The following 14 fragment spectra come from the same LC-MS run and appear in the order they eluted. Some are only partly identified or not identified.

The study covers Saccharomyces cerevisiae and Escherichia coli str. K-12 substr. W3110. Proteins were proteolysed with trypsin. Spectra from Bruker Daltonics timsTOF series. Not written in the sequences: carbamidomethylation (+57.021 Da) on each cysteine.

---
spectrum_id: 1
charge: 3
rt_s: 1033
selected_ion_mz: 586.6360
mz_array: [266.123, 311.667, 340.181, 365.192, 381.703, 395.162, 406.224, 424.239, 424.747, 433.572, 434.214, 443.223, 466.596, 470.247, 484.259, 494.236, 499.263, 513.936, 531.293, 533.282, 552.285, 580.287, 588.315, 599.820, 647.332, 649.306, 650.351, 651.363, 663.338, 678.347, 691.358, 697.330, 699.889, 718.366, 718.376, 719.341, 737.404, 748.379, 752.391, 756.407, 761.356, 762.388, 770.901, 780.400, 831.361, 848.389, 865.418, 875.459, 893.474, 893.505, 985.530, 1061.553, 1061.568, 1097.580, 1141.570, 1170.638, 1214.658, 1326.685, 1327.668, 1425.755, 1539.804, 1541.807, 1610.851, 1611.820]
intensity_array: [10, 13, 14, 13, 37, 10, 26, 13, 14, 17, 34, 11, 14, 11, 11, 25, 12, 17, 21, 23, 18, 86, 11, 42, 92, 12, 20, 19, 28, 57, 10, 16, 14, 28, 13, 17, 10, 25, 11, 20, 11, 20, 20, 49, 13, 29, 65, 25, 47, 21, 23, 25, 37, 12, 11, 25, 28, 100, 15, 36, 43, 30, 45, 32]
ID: GKEQHVTIPAHQVNAE
Conf.: 99%
Measured neutral mass: 1756.886 Da
Fragment ions: 266.123 QH internal; 340.181 b6(2+); 365.192 QHV internal; 381.703 b7-H2O(2+); 434.214 PAHQ internal; 443.223 b4; 494.236 EQHV internal; 531.293 b10(2+); 533.282 PAHQV internal; 552.285 a5; 580.287 b5; 599.820 b11(2+); 697.330 y6; 762.388 b7-H2O; 780.400 b7; 848.389 y8-NH3; 865.418 y8; 875.459 b8-H2O; 893.474 b8; 1061.553 y10-H2O; 1061.568 b10; 1326.685 b12; 1425.755 b13; 1539.804 b14; 1610.851 b15

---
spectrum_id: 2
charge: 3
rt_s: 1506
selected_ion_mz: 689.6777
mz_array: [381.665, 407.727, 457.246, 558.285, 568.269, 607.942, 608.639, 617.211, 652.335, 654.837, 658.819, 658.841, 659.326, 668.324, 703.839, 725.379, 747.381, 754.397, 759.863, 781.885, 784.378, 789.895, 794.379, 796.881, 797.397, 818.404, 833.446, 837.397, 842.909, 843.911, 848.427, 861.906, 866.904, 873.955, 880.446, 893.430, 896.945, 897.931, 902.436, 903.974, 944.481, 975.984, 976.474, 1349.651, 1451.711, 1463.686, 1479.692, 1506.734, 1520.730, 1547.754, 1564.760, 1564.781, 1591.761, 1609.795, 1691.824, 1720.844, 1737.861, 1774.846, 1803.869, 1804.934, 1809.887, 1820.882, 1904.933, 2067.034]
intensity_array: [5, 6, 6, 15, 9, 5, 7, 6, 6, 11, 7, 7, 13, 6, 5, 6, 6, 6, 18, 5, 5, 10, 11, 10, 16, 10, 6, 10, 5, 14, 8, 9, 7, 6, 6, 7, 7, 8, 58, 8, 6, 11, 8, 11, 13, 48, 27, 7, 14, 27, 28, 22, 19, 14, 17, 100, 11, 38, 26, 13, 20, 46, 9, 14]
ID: SGIGGADGKHGLHEYLQTQV
Conf.: 55%
Not ruled out: something else [45%]
Measured neutral mass: 2066.011 Da
Fragment ions: 457.246 y4-H2O; 658.819 b14(2+); 796.881 b16(2+); 848.427 y15(2+); 880.446 y7; 896.945 y17-NH3(2+); 902.436 b18-H2O(2+); 1451.711 a15; 1479.692 b15; 1720.844 b17; 1803.869 b18-H2O; 1809.887 y17; 1904.933 y18-H2O; 2067.034 precursor

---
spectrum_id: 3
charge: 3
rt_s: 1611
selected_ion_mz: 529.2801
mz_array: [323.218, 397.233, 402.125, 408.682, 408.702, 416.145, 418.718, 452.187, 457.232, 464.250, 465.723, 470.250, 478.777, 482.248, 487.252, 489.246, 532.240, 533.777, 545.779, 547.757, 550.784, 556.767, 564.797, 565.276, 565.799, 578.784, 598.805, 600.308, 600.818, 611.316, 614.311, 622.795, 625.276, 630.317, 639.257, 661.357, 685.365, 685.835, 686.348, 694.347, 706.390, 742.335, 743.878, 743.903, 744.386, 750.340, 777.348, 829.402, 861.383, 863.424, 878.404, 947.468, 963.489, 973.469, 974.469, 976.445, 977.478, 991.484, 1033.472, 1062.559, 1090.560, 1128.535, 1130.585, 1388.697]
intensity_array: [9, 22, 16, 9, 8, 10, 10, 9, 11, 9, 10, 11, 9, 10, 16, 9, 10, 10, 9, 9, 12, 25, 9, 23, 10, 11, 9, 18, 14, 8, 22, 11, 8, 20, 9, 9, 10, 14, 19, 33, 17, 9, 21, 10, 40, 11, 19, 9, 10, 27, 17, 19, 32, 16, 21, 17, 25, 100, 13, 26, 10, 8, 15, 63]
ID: VVQEDRFTTIHIQ
Conf.: 75%
Not ruled out: something else [25%]
Measured neutral mass: 1584.818 Da
Fragment ions: 565.799 y9(2+); 630.317 y10(2+); 685.835 y11-NH3(2+); 694.347 y11(2+); 743.878 y12(2+); 1130.585 y9

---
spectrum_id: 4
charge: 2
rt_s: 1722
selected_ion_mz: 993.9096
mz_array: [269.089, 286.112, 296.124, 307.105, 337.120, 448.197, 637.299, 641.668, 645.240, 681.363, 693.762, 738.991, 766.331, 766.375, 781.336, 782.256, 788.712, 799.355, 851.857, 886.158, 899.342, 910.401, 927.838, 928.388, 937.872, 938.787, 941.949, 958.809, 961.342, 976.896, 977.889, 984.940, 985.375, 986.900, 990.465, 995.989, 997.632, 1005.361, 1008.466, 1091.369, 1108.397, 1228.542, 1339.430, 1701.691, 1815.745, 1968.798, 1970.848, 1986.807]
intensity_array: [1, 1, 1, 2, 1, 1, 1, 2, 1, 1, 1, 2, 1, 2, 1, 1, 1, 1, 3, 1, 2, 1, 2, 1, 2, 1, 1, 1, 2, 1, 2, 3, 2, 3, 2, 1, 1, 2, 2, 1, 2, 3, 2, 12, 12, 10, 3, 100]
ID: GNNPTCDGYEIEEGEFR
Conf.: 90%
Measured neutral mass: 1985.805 Da
Fragment ions: 269.089 b3-NH3; 286.112 b3; 637.299 y5; 766.331 y6; 961.342 b9-H2O; 990.465 y8-H2O; 1008.466 y8; 1091.369 b10-NH3; 1108.397 b10; 1228.542 y10; 1701.691 y14; 1815.745 y15; 1986.807 precursor

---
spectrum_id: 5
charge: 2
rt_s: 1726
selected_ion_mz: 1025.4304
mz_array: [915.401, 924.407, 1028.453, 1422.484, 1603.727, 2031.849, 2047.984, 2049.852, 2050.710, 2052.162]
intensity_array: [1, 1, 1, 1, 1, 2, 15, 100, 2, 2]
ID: SDEDHQVCEQFGVWGEK
Conf.: 60%
Not ruled out: something else [40%]
Measured neutral mass: 2048.846 Da
Fragment ions: 915.401 y15-H2O(2+); 924.407 y15(2+); 1603.727 y13; 2049.852 precursor

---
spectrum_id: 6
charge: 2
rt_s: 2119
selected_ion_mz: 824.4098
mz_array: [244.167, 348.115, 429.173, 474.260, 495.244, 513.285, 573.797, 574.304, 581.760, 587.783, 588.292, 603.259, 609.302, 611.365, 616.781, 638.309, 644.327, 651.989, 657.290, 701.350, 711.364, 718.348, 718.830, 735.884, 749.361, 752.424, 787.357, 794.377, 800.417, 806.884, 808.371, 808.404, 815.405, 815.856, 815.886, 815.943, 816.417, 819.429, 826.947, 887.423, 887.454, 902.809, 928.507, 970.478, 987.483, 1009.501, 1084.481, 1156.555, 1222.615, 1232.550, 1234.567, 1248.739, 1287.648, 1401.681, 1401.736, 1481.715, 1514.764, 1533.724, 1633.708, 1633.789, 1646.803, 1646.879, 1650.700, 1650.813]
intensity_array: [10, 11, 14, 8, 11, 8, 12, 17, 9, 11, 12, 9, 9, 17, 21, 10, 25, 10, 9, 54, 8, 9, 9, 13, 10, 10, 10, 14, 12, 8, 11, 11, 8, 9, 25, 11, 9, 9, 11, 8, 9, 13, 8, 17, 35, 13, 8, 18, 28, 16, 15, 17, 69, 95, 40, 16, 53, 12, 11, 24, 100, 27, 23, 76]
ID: HLLHAEEGTWLNID
Conf.: 55%
Not ruled out: something else [45%]
Measured neutral mass: 1646.805 Da
Fragment ions: 474.260 y4; 587.783 b10(2+); 644.327 b11(2+); 701.350 b12(2+); 815.405 precursor-H2O(2+); 815.886 precursor-NH3(2+); 887.423 b8; 970.478 b9-H2O; 1156.555 b10-H2O; 1287.648 b11; 1401.681 b12; 1514.764 b13

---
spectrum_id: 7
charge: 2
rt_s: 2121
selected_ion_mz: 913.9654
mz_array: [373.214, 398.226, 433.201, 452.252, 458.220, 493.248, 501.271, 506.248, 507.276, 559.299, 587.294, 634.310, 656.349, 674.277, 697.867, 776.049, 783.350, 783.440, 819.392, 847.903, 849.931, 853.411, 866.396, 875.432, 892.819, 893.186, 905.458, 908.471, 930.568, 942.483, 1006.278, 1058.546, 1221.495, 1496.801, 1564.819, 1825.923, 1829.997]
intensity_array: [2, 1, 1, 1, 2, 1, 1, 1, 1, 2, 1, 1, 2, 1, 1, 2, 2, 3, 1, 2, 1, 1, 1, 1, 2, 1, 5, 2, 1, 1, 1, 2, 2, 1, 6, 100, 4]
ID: FDGITAGEKDFSTLVAR
Conf.: 50%
Not ruled out: something else [50%]
Measured neutral mass: 1825.916 Da
Fragment ions: 433.201 b4; 697.867 y13(2+); 905.458 precursor-NH3(2+); 908.471 y8; 1564.819 y15

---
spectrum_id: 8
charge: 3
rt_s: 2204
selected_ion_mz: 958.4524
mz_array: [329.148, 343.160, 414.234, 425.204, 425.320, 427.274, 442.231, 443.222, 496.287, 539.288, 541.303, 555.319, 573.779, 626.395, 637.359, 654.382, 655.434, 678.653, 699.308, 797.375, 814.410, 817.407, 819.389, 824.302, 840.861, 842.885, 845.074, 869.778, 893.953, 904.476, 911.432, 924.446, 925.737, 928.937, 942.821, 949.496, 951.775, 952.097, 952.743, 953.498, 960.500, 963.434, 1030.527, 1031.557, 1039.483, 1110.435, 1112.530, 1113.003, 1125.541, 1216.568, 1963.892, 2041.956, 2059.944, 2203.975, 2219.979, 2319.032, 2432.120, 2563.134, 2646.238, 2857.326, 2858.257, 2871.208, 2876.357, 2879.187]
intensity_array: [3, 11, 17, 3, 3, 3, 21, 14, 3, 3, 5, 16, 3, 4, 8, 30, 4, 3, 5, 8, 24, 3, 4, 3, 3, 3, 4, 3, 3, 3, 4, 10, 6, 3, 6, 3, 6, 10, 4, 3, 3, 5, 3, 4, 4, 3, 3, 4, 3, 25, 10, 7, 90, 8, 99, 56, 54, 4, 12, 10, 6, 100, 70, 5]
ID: IDNVLVCPN(+0.98)SNCISHAEPVSSSFAVR
Conf.: 60%
Not ruled out: IDNVLVCPNSN(+0.98)CISHAEPVSSSFAVR [20%]; something else [20%]
Positional isomers that this scan does not fully resolve.
Measured neutral mass: 2872.335 Da
Fragment ions under the best match: 343.160 b3; 414.234 a4; 425.204 b4-NH3; 442.231 b4; 555.319 b5; 637.359 b6-NH3; 654.382 b6; 797.375 b7-NH3; 814.410 b7; 924.446 y17(2+); 949.496 y9; 1216.568 y22(2+); 2041.956 y19-H2O; 2059.944 y19; 2219.979 y20; 2319.032 y21; 2432.120 y22

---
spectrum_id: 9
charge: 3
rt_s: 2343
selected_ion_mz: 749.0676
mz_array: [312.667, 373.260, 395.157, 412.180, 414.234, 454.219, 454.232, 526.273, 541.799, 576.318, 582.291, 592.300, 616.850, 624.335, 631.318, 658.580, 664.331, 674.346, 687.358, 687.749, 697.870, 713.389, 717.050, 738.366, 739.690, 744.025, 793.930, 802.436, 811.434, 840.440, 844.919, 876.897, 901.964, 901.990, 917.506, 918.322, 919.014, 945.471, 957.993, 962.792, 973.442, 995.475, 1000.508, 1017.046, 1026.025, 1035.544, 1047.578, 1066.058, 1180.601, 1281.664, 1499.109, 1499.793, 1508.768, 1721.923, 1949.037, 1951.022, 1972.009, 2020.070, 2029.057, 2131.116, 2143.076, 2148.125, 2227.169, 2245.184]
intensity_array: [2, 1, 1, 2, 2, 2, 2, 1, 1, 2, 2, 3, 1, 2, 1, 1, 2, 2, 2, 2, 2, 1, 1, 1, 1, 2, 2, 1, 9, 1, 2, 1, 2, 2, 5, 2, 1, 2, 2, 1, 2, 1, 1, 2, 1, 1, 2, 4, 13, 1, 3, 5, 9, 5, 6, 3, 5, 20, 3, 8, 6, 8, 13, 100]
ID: PQADLVINLTPDKQHSDVVR
Conf.: 99%
Measured neutral mass: 2244.181 Da
Fragment ions: 373.260 y3; 395.157 b4-NH3; 412.180 b4; 582.291 y10-NH3(2+); 624.335 b6; 697.870 y12(2+); 802.436 y14-H2O(2+); 811.434 y14(2+); 840.440 y7; 917.506 y16(2+); 1047.578 b10-H2O; 1066.058 y19-NH3(2+); 1180.601 y10; 1281.664 y11; 1508.768 y13; 1949.037 y17; 1972.009 b18; 2020.070 y18; 2131.116 y19-NH3; 2148.125 y19; 2245.184 precursor

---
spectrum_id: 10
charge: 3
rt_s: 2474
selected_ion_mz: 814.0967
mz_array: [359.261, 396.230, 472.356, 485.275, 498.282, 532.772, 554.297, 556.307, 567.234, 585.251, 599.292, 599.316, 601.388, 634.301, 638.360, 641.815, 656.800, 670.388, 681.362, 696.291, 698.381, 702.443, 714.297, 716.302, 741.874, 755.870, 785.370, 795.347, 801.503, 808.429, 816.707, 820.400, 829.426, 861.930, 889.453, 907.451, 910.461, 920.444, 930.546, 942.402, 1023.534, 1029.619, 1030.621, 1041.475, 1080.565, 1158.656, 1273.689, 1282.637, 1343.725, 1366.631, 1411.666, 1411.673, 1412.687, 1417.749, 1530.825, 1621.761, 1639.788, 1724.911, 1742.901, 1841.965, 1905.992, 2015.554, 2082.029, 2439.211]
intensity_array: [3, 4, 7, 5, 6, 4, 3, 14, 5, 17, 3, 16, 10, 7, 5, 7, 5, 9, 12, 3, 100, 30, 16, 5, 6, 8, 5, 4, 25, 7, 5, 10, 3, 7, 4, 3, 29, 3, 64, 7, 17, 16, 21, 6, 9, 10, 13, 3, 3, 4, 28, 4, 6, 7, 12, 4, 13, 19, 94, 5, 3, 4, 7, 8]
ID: AAKDVNVPDIGSDEVEVTEILVK
Conf.: 99%
Measured neutral mass: 2439.268 Da
Fragment ions: 359.261 y3; 472.356 y4; 485.275 b5; 585.251 PDIGSD internal; 599.316 b6; 601.388 y5; 641.815 b13(2+); 670.388 a7; 681.362 b7-NH3; 698.381 b7; 702.443 y6; 755.870 b15(2+); 801.503 y7; 808.429 precursor-NH3(3+); 820.400 b16(2+); 910.461 b9; 920.444 b18(2+); 930.546 y8; 1023.534 b10; 1029.619 y9; 1080.565 b11; 1158.656 y10; 1273.689 y11; 1282.637 b13; 1411.673 b14; 1412.687 b14 isotope; 1417.749 y13; 1530.825 y14; 1621.761 b16-H2O; 1639.788 b16; 1724.911 y16-H2O; 1742.901 y16; 1841.965 y17; 2082.029 b20

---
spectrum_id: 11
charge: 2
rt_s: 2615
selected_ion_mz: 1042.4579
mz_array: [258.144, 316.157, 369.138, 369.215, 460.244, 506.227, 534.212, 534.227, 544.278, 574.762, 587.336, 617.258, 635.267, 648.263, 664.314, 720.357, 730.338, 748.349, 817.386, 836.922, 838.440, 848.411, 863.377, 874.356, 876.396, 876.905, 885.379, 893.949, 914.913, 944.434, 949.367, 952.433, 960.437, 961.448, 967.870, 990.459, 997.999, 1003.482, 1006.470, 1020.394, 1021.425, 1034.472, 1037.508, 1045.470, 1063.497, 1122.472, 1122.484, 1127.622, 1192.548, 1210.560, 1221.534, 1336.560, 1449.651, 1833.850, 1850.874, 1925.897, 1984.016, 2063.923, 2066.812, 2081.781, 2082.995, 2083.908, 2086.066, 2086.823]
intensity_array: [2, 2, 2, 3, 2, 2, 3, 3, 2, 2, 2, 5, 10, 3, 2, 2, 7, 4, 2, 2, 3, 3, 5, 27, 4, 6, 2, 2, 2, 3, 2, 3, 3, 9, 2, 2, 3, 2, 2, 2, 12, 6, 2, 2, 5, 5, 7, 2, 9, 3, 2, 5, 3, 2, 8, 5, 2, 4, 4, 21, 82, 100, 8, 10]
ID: AGEEFTIDVTFPEEYHAE
Conf.: 90%
Measured neutral mass: 2082.901 Da
Fragment ions: 369.138 b4-H2O; 617.258 b6-H2O; 635.267 b6; 648.263 y5; 720.357 a7; 730.338 b7-H2O; 748.349 b7; 863.377 b8; 874.356 y7; 944.434 b9-H2O; 1021.425 y8; 1063.497 b10; 1122.472 y9; 1192.548 b11-H2O; 1210.560 b11; 1221.534 y10; 1336.560 y11; 1449.651 y12; 2083.908 precursor

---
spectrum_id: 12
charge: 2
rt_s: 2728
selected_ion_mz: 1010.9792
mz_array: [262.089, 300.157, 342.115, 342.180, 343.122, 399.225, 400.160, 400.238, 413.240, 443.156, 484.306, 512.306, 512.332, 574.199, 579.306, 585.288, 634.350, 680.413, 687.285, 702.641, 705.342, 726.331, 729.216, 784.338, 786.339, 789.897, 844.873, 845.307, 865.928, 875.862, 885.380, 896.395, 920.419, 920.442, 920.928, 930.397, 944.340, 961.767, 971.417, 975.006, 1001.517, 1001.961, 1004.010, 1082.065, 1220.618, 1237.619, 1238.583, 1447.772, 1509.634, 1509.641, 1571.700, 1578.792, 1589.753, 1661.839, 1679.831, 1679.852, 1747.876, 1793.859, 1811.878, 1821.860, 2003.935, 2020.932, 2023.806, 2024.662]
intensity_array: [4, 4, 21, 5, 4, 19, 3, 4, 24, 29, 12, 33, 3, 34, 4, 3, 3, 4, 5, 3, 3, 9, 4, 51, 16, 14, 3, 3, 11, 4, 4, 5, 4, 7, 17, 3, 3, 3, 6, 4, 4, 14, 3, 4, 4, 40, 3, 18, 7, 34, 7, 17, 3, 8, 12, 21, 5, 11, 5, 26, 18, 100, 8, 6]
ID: ILDAVPAGHDFTPLMTCY
Conf.: 99%
Measured neutral mass: 2019.944 Da
Fragment ions: 300.157 LDA internal; 342.115 y2; 399.225 LDAV internal; 400.160 HDF internal; 413.240 b4; 443.156 y3; 512.306 b5; 574.199 y4; 687.285 y5; 784.338 y6; 789.897 b15(2+); 885.380 y7; 920.442 b17(2+); 1001.961 precursor-H2O(2+); 1237.619 b12; 1447.772 b14; 1509.641 y13; 1578.792 b15; 1661.839 b16-H2O; 1679.852 b16; 1821.860 b17-H2O

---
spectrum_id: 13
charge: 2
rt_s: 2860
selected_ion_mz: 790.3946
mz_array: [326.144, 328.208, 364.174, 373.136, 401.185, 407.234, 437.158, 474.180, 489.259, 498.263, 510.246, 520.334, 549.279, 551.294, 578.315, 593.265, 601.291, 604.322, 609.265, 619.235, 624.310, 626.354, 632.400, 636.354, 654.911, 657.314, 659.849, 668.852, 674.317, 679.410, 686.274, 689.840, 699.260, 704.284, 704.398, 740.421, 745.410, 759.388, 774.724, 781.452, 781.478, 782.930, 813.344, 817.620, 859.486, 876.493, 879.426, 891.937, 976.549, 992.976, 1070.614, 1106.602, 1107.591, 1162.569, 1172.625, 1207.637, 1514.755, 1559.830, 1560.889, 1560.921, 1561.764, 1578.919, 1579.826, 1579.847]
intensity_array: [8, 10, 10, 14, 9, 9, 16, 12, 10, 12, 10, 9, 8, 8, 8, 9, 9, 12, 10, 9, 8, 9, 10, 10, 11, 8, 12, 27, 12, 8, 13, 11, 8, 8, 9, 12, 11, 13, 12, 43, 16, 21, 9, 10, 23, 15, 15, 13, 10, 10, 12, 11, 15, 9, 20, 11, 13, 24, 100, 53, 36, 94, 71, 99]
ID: not identified
Measured neutral mass: 1578.775 Da

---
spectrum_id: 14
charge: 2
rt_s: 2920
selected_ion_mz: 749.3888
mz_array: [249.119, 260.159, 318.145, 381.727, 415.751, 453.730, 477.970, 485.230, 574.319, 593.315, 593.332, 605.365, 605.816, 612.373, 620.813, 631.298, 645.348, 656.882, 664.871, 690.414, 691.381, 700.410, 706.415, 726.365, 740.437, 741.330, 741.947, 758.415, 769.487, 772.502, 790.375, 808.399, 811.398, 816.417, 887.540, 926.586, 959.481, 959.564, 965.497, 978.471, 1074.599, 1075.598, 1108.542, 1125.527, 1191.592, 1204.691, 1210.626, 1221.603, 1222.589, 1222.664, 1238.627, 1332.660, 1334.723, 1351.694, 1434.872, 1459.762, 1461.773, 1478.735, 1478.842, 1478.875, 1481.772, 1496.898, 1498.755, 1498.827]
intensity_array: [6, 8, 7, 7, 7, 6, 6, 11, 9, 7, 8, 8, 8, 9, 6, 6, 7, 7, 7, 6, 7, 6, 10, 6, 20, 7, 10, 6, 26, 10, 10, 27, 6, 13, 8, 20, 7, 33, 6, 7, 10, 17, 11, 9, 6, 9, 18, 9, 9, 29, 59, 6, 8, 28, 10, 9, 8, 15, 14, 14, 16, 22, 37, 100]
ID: EFFDLRPYGLIQ
Conf.: 99%
Measured neutral mass: 1496.763 Da
Fragment ions: 249.119 a2; 260.159 y2; 318.145 PYG internal; 593.332 y5; 790.375 b6-H2O; 808.399 b6; 959.564 y8; 1074.599 y9; 1125.527 b9; 1210.626 a10; 1221.603 b10-NH3; 1238.627 b10; 1351.694 b11